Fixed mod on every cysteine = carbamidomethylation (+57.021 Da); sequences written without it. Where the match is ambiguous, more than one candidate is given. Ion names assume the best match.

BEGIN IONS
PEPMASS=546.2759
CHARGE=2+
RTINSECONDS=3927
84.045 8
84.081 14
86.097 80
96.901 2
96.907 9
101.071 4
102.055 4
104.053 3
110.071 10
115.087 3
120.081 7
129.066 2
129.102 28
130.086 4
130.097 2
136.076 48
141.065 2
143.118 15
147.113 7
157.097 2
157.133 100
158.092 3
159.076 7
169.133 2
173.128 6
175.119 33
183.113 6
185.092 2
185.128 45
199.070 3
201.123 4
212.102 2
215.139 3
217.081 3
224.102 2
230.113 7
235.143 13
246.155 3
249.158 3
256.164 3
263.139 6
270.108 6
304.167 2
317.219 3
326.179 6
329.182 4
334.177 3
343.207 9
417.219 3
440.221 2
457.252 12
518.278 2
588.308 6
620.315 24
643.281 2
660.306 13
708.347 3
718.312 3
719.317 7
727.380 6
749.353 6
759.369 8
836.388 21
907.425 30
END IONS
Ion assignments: 175.12 = y1; 246.16 = y2; 343.21 = y3; 457.25 = y4; 620.32 = y5; 836.39 = y7; 907.43 = y8; 185.13 = b2; 256.16 = b3; 749.35 = b7; 158.09 = y1-NH3; 326.18 = y3-NH3; 440.22 = y4-NH3; 157.13 = a2; 141.07 = int AS-H2O; 159.08 = int AS; 199.07 = int SE-H2O; 212.10 = int NP; 217.08 = int SE; 84.05 = immonium E-H2O; 86.10 = immonium L/I; 102.06 = immonium E; 136.08 = immonium Y
Best match: AIASEYNPAR [99%]
Modified residues: none | Elemental formula: C47H74N14O16 | Theoretical neutral mass: 1090.5407 Da | Error: -3.2 ppm | Intensity explained: 65% | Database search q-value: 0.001 | Precursor neutral mass: 1090.537 Da | Peptide ends: one end was not made by the enzyme

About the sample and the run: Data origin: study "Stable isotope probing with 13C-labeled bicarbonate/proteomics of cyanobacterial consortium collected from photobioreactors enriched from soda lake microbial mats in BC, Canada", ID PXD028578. Organism: Phormidium sp. OSCR. Sample details: material: cell pellet; treatment: 13C-bicarbonate (2% 13C); setting: stirred photobioreactor, 16:8 h light:dark. The peptides come from proteins digested with trypsin. Run on Q Exactive, fragmented with HCD.